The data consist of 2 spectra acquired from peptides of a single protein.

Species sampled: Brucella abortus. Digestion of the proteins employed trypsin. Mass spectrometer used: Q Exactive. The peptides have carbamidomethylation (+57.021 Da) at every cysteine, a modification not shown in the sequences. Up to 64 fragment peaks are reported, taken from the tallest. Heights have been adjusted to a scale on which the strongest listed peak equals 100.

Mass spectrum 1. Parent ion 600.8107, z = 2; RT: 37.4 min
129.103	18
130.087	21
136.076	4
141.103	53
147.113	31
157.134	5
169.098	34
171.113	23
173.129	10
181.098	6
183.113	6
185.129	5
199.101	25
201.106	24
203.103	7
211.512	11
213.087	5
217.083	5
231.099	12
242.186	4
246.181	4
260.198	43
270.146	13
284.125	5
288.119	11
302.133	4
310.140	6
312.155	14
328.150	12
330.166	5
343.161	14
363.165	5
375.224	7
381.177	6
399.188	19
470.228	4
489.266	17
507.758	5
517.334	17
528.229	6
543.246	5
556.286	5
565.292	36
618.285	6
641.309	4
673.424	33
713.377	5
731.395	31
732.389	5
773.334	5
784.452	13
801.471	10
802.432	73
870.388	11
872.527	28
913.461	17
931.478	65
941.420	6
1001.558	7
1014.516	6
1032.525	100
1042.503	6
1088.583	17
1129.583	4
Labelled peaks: 147.113 -> y1 +K, 260.198 -> y2 +L, 375.224 -> y3 +D, 489.266 -> y4 +N, 731.395 -> y6 +EL, 802.432 -> y7 +A, 931.478 -> y8 +E, 1032.525 -> y9 +T, 1129.583 -> y10 +P, 565.292 -> y10²⁺, 169.098 -> b2 +AP, 270.146 -> b3 +T, 399.188 -> b4 +E, 470.228 -> b5 +A, 941.420 -> b9, 129.103 -> y1-H2O, 130.087 -> y1-NH3, 242.186 -> y2-H2O, 913.461 -> y8-H2O, 1014.516 -> y9-H2O, 507.758 -> y9-H2O²⁺, 556.286 -> y10-H2O²⁺, 381.177 -> b4-H2O, 141.103 -> a2, 203.103 -> internal TE-CO, 213.087 -> internal TE-H2O, 231.099 -> internal TE, 284.125 -> internal TEA-H2O, 302.133 -> internal TEA, 310.140 -> internal PTE-H2O, 328.150 -> internal PTE, 343.161 -> internal LND, 528.229 -> internal PTEAE
Best match: APTEAELNDLK, confident, 99%
Further peaks fit a co-eluting peptide: LSEAQGVGTIVK (2+, m/z 601.34): 246.181 -> y2, 330.166 -> b3, 517.334 -> y5, 673.424 -> y7, 872.527 -> y9, 1001.558 -> y10

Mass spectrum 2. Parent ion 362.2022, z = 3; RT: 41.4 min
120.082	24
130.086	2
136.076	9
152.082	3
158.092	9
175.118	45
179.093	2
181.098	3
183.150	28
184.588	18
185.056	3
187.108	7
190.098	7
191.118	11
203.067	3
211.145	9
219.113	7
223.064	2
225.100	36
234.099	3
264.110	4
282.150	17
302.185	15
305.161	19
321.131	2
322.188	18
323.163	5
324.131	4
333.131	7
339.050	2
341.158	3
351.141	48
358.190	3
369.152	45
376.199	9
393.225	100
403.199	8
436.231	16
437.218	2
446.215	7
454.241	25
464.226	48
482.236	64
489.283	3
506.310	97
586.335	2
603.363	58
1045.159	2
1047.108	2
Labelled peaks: 175.118 -> y1 +R, 322.188 -> y2 +F, 393.225 -> y3 +A, 506.310 -> y4 +L, 603.363 -> y5 +P, 302.185 -> y5²⁺, 225.100 -> b2 +HS, 369.152 -> b4 +GS, 482.236 -> b5 +L, 158.092 -> y1-NH3, 305.161 -> y2-NH3, 376.199 -> y3-NH3, 489.283 -> y4-NH3, 586.335 -> y5-NH3, 264.110 -> b3-H2O, 351.141 -> b4-H2O, 464.226 -> b5-H2O, 341.158 -> a4, 454.241 -> a5, 183.150 -> internal LP-CO, 191.118 -> internal AF-CO, 211.145 -> internal LP, 219.113 -> internal AF, 120.082 -> imm F
Best match: HSGSLPLAFR, confident, 99%

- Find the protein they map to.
  Bifunctional purine biosynthesis protein PurH (purH, Q57B71).

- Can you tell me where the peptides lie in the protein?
  HSGSLPLAFR (173-182), APTEAELNDLK (410-420).

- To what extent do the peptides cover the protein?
  Coverage: 21 of 538 residues, 4%.